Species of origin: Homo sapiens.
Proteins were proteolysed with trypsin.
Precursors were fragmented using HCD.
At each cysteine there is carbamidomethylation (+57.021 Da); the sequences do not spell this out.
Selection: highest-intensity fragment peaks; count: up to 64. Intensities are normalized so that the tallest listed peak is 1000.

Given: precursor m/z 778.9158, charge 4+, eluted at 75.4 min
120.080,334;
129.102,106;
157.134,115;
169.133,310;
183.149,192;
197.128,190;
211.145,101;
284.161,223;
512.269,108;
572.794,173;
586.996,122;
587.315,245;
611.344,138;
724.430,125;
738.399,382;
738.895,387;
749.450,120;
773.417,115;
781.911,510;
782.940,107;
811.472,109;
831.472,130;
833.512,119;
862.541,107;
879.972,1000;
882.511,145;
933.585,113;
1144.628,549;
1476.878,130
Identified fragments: y13²⁺ = 738.399 | y14²⁺ = 781.911 | y16²⁺ = 879.972 | b4 = 512.269 | b10²⁺ = 572.794 | internal PVS = 284.161 | Imm-F = 120.080 | y13²⁺ isotope = 738.895
Best candidate: VQFHVLSAFDPLPVSPSDDKALGYQLLR (low)
Measured neutral mass: 3111.634 Da